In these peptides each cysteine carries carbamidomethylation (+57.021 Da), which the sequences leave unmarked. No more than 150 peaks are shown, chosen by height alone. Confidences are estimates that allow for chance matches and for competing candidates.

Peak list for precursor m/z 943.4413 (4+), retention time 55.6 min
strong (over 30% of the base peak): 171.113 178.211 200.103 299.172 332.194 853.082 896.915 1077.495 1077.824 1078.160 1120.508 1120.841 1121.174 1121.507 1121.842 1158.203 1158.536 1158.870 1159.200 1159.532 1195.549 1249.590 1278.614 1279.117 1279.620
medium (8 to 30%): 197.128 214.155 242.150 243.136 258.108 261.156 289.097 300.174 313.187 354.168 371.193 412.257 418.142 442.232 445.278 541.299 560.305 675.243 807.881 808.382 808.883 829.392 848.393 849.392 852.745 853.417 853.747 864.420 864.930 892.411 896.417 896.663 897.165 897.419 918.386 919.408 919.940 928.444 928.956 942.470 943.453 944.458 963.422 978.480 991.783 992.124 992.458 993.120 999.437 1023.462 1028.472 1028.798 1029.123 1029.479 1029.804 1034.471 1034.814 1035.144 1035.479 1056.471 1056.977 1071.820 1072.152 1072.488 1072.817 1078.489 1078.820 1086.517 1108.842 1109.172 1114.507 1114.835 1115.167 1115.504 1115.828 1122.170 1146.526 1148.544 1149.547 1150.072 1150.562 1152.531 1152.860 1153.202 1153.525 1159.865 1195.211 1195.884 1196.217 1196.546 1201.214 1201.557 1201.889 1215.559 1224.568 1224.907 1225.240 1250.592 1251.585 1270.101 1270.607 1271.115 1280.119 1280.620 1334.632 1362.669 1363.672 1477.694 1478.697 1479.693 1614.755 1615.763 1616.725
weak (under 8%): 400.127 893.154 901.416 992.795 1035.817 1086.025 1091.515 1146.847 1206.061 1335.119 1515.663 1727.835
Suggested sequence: VAQLEEQCQEPCKDTVQIHDITGKDCQDIANK 99%
Formula: C154H252N46O58S3
Calculated mass: 3769.7346 Da
Intensity explained: 64%
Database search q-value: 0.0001
Neutral mass: 3769.736 Da
Marked peaks:
- b2, 171.11
- internal-AQ, 200.10
- internal-QL-CO, 214.16
- internal-QL, 242.15
- internal-LE, 243.14
- internal-EQ, 258.11
- y2, 261.16
- internal-QC, 289.10
- b3, 299.17
- b3 isotope, 300.17
- internal-AQL, 313.19
- y3, 332.19
- internal-QLE, 371.19
- internal-EQC-H2O, 400.13
- b4, 412.26
- internal-EQC, 418.14
- internal-AQLE, 442.23
- y4, 445.28
- b5, 541.30
- y5, 560.31
- y14 2+, 807.88
- y14 2+ isotope, 808.38
- y14 2+ 2nd isotope, 808.88
- y7, 848.39
- y7 isotope, 849.39
- y22 3+, 852.75
- y22 3+ isotope, 853.08
- y22 3+ 2nd isotope, 853.42
- y22 3+ 3rd isotope, 853.75
- y15 2+, 864.42
- y16-NH3 2+, 919.94
- y16 2+, 928.44
- y8, 963.42
- b26 3+, 1028.47
- b26 3+ isotope, 1028.80
- y26 3+, 1034.47
- y26 3+ isotope, 1034.81
- y26 3+ 2nd isotope, 1035.14
- y26 3+ 3rd isotope, 1035.48
- y27 3+, 1077.50
- y27 3+ isotope, 1077.82
- y27 3+ 2nd isotope, 1078.16
- y27 3+ 3rd isotope, 1078.49
- y19 2+, 1086.03
- y9, 1091.52
- y28 3+, 1120.51
- y28 3+ isotope, 1120.84
- y28 3+ 2nd isotope, 1121.17
- y28 3+ 3rd isotope, 1121.51
- y10, 1148.54
- y10 isotope, 1149.55
- y20 2+, 1150.07
- y29 3+, 1158.20
- y29 3+ isotope, 1158.54
- y29 3+ 2nd isotope, 1158.87
- y29 3+ 3rd isotope, 1159.20
- y31 3+, 1224.57
- y31 3+ isotope, 1224.91
- y31 3+ 2nd isotope, 1225.24
- y11, 1249.59
- y11 isotope, 1250.59
- y11 2nd isotope, 1251.59
- y22-NH3 2+, 1270.10
- y22-NH3 2+ isotope, 1270.61
- y22-NH3 2+ 2nd isotope, 1271.12
- y22 2+, 1278.61
- y22 2+ isotope, 1279.12
- y22 2+ 2nd isotope, 1279.62
- y22 2+ 3rd isotope, 1280.12
- y23-NH3 2+, 1334.63
- y12, 1362.67
- y12 isotope, 1363.67
- y13, 1477.69
- y13 isotope, 1478.70
- y13 2nd isotope, 1479.69
- y14, 1614.76
- y14 isotope, 1615.76
- y15, 1727.84

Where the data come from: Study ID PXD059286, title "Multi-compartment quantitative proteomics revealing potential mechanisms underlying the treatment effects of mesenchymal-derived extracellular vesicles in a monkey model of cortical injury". The sample analysed here came from Macaca mulatta. Conditions of this sample: material: depleted plasma; health: cortical injury of primary motor cortex; time: 14 days after injury (before second infusion). For digestion, trypsin was used. Peptides were fragmented with HCD and the spectra were recorded on Orbitrap Fusion Lumos.